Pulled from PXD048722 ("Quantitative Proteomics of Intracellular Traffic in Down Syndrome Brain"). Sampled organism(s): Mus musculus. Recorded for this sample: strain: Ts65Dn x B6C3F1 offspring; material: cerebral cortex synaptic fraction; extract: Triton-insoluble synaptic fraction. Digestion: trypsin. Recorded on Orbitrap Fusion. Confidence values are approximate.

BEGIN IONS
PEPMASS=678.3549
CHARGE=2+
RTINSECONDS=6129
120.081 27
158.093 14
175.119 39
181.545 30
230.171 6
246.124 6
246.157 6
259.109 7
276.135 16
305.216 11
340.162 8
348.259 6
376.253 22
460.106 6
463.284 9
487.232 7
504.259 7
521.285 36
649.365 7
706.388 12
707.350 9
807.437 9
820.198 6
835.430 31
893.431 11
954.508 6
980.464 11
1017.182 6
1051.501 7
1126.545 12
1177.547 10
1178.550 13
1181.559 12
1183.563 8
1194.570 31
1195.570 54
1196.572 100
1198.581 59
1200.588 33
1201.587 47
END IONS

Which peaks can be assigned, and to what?
- y1, 175.119
- y4, 521.285
- b5, 835.430
- immonium F, 120.081
- b1, 376.253
- y1-NH3, 158.093
- b4, 706.388
- y8, 980.464
- cleaved tag, 305.216
- y7, 893.431
- y6, 707.350
- b2, 463.284
- a5, 807.437
- b3, 649.365
- y4-NH3, 504.259
- y2, 246.157
- a1, 348.259

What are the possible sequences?
[TMTpro]-ASWGEFQAR, probability 99%

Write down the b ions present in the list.
b1, b2, b3, b4 and b5.

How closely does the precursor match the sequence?
The mass error is -0.1 ppm, as the calculated m/z is 678.3550.